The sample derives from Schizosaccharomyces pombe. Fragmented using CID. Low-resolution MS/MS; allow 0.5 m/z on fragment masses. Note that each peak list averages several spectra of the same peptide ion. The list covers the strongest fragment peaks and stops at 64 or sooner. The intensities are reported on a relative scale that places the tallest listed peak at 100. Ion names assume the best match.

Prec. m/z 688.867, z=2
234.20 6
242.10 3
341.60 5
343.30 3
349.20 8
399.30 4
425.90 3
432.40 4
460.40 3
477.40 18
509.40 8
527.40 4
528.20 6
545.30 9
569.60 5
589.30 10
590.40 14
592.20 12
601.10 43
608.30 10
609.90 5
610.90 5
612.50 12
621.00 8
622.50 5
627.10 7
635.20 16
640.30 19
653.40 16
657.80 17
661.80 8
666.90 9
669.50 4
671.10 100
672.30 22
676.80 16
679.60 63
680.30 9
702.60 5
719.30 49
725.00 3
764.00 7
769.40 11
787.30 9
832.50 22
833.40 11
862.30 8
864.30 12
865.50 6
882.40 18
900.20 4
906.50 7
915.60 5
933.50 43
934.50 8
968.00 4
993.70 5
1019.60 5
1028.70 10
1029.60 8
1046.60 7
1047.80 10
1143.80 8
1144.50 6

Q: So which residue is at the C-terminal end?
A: Lysine, i.e. K.

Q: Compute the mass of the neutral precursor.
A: First m/z − 1.00728, then × 2: 1375.719 Da.

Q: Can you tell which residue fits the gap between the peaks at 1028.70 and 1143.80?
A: Between the peaks lies a gap of 115.10, matching aspartate (D), for which the residue mass is 115.03.

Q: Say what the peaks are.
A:
234.20: y2 +SK
349.20: y3 +D
477.40: y4 +Q
590.40: y5 +I
719.30: y6 +E
832.50: y7 +L
933.50: y8 +T
1046.60: y9 +L
609.90: y11++ +TA
653.40: y12++ +S
545.30: b6
787.30: b8 +LE
1028.70: b10 +IQ
1143.80: b11 +D
460.40: y4-NH3
915.60: y8-H2O
601.10: y11-H2O++
242.10: b3-H2O
527.40: b6-H2O
640.30: b7-H2O
769.40: b8-H2O
882.40: b9-H2O
679.60: precursor-H2O++
833.40: y7 isotope
934.50: y8 isotope
1029.60: b10 isotope

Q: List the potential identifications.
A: {"ASTALTLEIQDSK": "firm, 99%"}

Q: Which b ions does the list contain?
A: b6, b8, b10 and b11.

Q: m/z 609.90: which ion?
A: The m/z 609.90 peak is y11++, meaning the last 11 residues (TALTLEIQDSK), charge 2+.

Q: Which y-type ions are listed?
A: y2, y3, y4, y5, y6, y7, y8, y9, y11 and y12.